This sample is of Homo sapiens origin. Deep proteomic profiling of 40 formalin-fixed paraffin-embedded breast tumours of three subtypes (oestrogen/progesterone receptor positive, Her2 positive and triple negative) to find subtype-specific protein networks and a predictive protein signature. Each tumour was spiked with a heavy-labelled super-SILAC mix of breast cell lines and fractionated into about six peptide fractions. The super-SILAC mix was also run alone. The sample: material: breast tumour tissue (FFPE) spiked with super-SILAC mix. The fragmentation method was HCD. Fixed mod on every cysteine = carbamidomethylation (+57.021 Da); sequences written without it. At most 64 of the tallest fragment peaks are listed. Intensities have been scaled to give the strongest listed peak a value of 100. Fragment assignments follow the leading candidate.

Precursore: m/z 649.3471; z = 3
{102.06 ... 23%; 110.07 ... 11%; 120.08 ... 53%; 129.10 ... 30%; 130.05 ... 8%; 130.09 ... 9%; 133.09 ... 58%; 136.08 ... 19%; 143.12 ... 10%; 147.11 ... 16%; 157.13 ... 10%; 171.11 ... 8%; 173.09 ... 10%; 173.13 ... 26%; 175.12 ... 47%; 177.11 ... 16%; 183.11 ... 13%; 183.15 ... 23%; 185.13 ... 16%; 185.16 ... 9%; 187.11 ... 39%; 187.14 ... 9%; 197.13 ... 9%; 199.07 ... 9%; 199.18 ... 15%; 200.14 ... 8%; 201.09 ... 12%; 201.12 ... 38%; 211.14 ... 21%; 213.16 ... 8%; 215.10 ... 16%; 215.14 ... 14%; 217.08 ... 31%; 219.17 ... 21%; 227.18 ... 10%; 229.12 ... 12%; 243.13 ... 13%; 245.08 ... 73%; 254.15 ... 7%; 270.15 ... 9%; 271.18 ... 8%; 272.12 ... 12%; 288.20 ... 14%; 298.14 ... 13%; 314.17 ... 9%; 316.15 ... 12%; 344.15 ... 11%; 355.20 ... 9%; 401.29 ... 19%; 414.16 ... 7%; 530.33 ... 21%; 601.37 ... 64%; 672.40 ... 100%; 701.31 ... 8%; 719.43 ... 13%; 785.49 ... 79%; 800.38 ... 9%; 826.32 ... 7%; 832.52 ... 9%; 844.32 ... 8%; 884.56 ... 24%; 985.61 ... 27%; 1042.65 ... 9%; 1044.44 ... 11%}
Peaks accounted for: 175.12 is y1; 288.20 is y2; 401.29 is y3; 530.33 is y4; 601.37 is y5; 672.40 is y6; 785.49 is y7; 884.56 is y8; 985.61 is y9; 245.08 is b2; 344.15 is b3; 271.18 is y2-17; 1044.44 is b11-18; 217.08 is a2; 316.15 is a3; 157.13 is int. LA-28; 173.09 is int. AE-28; 173.13 is int. VT-28; 183.11 is int. VT-18; 185.13 is int. LA; 185.16 is int. VL-28; 187.11 is int. SV; 199.18 is int. LL-28; 201.09 is int. AE; 201.12 is int. VT; 213.16 is int. VL; 215.14 is int. EL-28; 227.18 is int. LL; 229.12 is int. EV; 243.13 is int. EL; 272.12 is int. VGD; 314.17 is int. AEL; 102.06 is imm E
Top candidate: DEVGDGTTSVTVLAAELLR (0.99)
PTMs: none
Calculated monoisotopic mass: 1945.0004 Da
Precursor error: +9.8 ppm
Intensity explained: 64%
Protein's organism: Homo sapiens
Precursor neutral mass: 1945.019 Da
Order taken from the database: D1-E2, G4-V10